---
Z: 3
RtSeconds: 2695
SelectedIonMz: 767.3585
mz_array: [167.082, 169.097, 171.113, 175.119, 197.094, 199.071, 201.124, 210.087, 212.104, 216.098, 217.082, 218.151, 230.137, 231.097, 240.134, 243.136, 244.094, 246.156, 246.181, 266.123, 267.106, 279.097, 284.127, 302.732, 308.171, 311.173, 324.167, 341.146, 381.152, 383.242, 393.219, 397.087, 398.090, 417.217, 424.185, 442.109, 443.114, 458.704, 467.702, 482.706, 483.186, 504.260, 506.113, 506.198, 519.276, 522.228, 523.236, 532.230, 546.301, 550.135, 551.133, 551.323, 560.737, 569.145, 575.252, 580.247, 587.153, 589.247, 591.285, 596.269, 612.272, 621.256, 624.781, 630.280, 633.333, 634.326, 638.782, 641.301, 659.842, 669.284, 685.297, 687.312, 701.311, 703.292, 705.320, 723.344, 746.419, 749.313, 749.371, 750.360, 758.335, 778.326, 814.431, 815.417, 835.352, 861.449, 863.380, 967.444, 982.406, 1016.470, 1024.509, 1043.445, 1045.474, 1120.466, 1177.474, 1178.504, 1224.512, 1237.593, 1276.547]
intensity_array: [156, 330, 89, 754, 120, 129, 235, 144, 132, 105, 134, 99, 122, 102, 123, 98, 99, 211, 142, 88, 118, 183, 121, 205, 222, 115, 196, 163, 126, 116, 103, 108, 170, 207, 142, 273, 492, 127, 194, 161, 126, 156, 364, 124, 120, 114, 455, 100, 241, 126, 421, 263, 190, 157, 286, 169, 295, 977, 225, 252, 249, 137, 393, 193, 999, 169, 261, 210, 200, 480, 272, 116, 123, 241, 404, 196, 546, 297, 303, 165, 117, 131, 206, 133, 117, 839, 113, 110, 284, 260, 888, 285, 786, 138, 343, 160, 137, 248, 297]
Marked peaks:
y1 +R: 175.119
y2 +A: 246.156
y4 +NK(cm): 546.301
y5 +S: 633.333
y6 +I: 746.419
y7 +D: 861.449
y8 +Y: 1024.509
b2 +GI: 171.113
b3 +H: 308.171
b8++: 424.185
b9++ +S: 467.702
b10++ +E: 532.230
b11 +G: 1120.466
b11++: 560.737
b12 +G: 1177.474
b12++: 589.247
b13 +V: 1276.547
b13++: 638.782
b9-H2O++: 458.704
b12-H2O++: 580.247
internal EGG: 244.094
internal EHSE: 483.186
First choice: GIHGEHSESEGGVYDISNK(cm)AR, 0.75
Measured neutral mass: 2299.054 Da

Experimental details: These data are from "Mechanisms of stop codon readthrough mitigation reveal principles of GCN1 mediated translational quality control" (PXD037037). Organisms in this study: Caenorhabditis elegans and Homo sapiens. The proteins had been digested by trypsin. Fragmentation was carried out by HCD, with Q Exactive HF as the instrument.